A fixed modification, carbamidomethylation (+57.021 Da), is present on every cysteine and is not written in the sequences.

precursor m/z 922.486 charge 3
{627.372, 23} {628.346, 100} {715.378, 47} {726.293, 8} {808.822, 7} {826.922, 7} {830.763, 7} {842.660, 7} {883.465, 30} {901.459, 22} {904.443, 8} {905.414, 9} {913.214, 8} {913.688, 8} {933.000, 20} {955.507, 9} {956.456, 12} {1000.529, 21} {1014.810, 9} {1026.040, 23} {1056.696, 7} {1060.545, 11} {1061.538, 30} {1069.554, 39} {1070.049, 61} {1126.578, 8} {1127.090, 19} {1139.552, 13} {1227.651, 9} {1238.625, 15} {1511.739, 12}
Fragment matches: 628.346 y5 | 715.378 y6 +S | 901.459 y7 +W | 1000.529 y8 +V | 1227.651 y10 +NI | 1070.049 y18++ | 1126.578 y19++ +I | 627.372 b6 | 1061.538 y18-NH3++
Putative peptide: TVLAEIPEIQDTEVNIVWSPPWTK
Confidence: fairly confident
Molecular formula: C128H197N29O39
Calculated monoisotopic mass: 2764.4323 Da
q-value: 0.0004
Measured neutral mass: 2764.436 Da
Order not fixed by the main ion series: T1-E5, P7-V14, N15-I16, P20-K24

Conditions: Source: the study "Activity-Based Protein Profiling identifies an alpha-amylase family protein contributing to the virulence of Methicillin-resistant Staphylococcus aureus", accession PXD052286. Taxonomy: Staphylococcus aureus. Enzymatic digestion was performed using trypsin. Tandem mass spectra were obtained on LTQ Orbitrap by means of CID fragmentation.